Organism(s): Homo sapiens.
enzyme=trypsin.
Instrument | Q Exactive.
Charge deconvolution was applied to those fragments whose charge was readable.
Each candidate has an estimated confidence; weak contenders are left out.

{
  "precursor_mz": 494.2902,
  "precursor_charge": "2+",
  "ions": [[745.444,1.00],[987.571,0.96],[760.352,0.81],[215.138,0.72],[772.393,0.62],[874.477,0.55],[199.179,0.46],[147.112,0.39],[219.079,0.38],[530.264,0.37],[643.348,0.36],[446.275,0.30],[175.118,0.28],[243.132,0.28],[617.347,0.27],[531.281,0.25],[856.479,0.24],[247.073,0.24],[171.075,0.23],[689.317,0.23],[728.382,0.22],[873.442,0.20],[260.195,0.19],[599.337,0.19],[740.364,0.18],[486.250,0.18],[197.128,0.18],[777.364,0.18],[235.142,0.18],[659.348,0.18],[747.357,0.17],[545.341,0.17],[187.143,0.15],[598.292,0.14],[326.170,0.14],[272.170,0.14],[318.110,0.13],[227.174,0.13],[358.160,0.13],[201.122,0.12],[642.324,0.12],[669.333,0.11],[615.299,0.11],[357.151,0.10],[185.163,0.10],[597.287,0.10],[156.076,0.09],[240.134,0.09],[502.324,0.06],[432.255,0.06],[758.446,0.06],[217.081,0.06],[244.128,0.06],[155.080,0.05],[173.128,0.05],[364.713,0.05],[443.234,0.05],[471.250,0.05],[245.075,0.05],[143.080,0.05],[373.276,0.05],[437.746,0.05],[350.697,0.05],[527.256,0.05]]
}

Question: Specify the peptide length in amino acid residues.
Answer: It has 8 residues.

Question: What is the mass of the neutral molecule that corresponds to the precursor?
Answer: Neutral mass: 986.566 Da; formula: (m/z − 1.00728) × 2.

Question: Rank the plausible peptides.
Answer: LEKDEIIK
Est. probability: 99%

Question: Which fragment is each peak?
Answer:
y_6: 745.444
prec: 987.571
a_2: 215.138
y_7: 874.477
y_1: 147.112
b_2: 243.132
y_5: 617.347
y_7-H2O: 856.479
b_6: 728.382
y_2: 260.195
y_5-H2O: 599.337
b_4: 486.250
internal DEI: 358.160
b_5: 615.299
b_5-H2O: 597.287
y_4: 502.324
y_6-NH3²⁺: 364.713
y_3: 373.276
y_7²⁺: 437.746

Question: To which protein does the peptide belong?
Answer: Cytoskeleton-associated protein 5 (CKAP5, Q14008), residues 1605 to 1612.

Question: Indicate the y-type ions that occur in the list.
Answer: y1, y2, y3, y4, y5, y6 and y7.

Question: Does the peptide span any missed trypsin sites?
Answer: Missed cleavages: 1; C-terminal to K3.